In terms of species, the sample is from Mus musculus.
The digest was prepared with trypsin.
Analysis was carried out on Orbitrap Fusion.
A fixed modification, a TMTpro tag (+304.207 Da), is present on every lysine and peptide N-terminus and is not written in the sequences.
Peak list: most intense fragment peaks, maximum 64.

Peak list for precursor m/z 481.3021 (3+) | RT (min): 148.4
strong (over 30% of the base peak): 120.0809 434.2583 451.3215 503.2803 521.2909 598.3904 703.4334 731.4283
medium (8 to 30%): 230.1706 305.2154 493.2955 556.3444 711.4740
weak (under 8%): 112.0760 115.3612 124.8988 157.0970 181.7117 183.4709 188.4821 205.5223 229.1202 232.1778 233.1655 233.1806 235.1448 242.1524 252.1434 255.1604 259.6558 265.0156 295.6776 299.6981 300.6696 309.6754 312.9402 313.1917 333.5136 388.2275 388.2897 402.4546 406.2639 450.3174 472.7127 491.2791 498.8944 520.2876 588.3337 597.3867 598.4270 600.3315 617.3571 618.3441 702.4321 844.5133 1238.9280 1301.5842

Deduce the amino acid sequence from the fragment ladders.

Given a precursor m/z of 481.3021 and a charge of 3+, the neutral mass equals 1440.884 Da.

Reading from the C-terminal end, the y series starts at water plus a proton (19.018):
y1 451.3215: +432.3037 = K(+304.21)
y2 598.3904: +147.0689 = F
y3 711.4740: +113.0836 = L/I
Step from the last y ion to MH+: 730.42 = a stretch of undetermined residues

Reading from the N-terminal end, the b series starts at a proton (1.007):
b1 434.2583: +433.2510 = E with the terminal +304.21
b2 521.2909: +87.0326 = S
b3 618.3441: +97.0532 = P
b4 731.4283: +113.0842 = L/I
b5 844.5133: +113.0850 = L/I
How far from the last b ion to MH+ minus water? 579.37 = a gap that fits F + K(+304.21) (order open)

Peptide: ESPLLFK | calculated mass: 1440.884 Da. Telling L from I takes more than these masses.

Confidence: 99%
Fragment ions:
y1 451.32
y2 598.39
y2^2 299.70
y3 711.47
b1 434.26
b2 521.29
b3 618.34
b4 731.43
b5 844.51
b2-18 503.28
b3-18 600.33
a1 406.26
a2 493.30
a4 703.43
Imm-F 120.08
cleaved tag 305.22